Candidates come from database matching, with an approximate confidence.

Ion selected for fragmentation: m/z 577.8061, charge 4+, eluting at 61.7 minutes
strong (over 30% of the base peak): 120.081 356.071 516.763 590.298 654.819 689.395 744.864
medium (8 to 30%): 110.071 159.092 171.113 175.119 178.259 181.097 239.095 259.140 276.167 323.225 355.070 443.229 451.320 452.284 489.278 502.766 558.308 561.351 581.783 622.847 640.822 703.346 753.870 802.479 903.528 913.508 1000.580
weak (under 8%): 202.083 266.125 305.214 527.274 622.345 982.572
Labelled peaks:
- y1 +R, 175.119
- y2 +T, 276.167
- y4 +NV, 489.278
- y6 +LS, 689.395
- y7 +L, 802.479
- y8 +T, 903.528
- y9 +P, 1000.580
- b6++, 443.229
- b7++ +F, 516.763
- b8++ +F, 590.298
- b9++ +E, 654.819
- b10++ +P, 703.346
- b11++ +T, 753.870
- y2-NH3, 259.140
- y9-H2O, 982.572
- b8-NH3++, 581.783
- b11-H2O++, 744.864
- int(SN), 202.083
- imm H, 110.071
- imm F, 120.081
- whole tag, 305.214
Assignment: (tmtpro)-HQSGGNFFEPTLLSNVTR, probability 0.99
Formula: C96[13C]7H159N27[15N]2O31 | Monoisotopic mass: 2307.1932 Da | Mass error: +0.9 ppm | Matched intensity: 66% | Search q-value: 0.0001 | Protein match: Succinate-semialdehyde dehydrogenase, mitochondrial (Aldh5a1, Q8BWF0) | Residues: 401-418

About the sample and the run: The sample analysed here came from Mus musculus. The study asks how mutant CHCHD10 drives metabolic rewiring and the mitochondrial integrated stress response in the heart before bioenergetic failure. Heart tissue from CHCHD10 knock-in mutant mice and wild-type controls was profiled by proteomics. Conditions of this sample: material: heart. Peptides were produced with trypsin as the protease. Instrument = Orbitrap Fusion Lumos; fragmentation = HCD.